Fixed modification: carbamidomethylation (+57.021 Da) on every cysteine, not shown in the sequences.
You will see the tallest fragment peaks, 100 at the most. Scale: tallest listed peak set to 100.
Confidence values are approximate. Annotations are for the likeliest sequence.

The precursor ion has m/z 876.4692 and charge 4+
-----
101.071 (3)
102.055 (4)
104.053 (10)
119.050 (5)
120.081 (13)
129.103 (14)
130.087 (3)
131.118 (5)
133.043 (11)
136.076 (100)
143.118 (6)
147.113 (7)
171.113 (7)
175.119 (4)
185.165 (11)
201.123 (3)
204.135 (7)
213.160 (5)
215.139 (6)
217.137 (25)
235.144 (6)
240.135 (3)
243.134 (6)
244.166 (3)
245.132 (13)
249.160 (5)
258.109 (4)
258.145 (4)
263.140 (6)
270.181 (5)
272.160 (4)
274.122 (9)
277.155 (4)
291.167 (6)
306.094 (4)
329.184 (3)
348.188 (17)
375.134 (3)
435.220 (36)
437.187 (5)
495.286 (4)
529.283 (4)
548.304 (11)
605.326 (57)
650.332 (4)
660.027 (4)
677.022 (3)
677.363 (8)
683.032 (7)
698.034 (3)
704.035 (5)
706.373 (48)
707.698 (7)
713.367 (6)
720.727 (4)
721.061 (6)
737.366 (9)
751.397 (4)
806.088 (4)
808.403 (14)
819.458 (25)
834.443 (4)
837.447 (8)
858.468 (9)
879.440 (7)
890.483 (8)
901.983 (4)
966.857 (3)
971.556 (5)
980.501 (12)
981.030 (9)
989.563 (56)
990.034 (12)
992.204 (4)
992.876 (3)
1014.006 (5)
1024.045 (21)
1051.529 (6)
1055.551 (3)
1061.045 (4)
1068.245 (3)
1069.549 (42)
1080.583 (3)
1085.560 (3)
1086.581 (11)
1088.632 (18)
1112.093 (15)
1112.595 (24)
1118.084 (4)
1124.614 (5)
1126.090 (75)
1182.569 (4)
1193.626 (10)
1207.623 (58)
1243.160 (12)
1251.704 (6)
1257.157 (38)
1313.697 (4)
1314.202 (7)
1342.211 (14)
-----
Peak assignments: 147.113 (y1), 204.135 (y2), 291.167 (y3), 348.188 (y4), 435.220 (y5), 548.304 (y6), 605.326 (y7), 706.373 (y8), 819.458 (y9), 989.563 (y11), 495.286 (y11++), 1088.632 (y12), 1251.704 (y13), 1086.581 (y30+++), 245.132 (b2), 529.283 (b5), 890.483 (b15++), 660.027 (b17+++), 1069.549 (b18++), 713.367 (b18+++), 1126.090 (b19++), 1207.623 (b20++), 1257.157 (b21++), 1313.697 (b22++), 1342.211 (b23++), 129.103 (y1-H2O), 130.087 (y1-NH3), 858.468 (y10-H2O), 971.556 (y11-H2O), 1061.045 (b18-NH3++), 217.137 (a2), 143.118 (int LG-CO), 171.113 (int LG), 185.165 (int VI-CO), 201.123 (int IS), 213.160 (int VI), 215.139 (int LT), 235.144 (int YV-CO), 240.135 (int GIS-H2O), 243.134 (int EL), 249.160 (int LY-CO), 258.145 (int GIS), 263.140 (int YV), 270.181 (int VIG), 272.160 (int GLT), 274.122 (int CL), 277.155 (int LY), 329.184 (int GLTG), 437.187 (int CLY), 102.055 (imm. E), 104.053 (imm. M), 133.043 (imm. C(cam)), 136.076 (imm. Y), 1314.202 (b22++ 13C)
Leading candidate: MLGNLLRPPYERPELPTCLYVIGLTGISGSGK as its M+1 isotope
Confidence: probable, 90%
Molecular formula: C157H257N41O45S2
Calculated mass: 3500.8524 Da
Matched intensity: 74%
Bond coverage: 18 of 31
Protein's organism: Homo sapiens
Precursor neutral mass: 3501.848 Da (M+1 peak)
Order not shown by the fragments: M1-L2, G3-L5, L6-L15, P16-T17

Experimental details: The origin of the sample is Homo sapiens. Conditions of this sample: material: kidney tissue; method: LC-MS/MS, Q Exactive HF. The digesting enzyme was trypsin. The peptide ions were fragmented by HCD.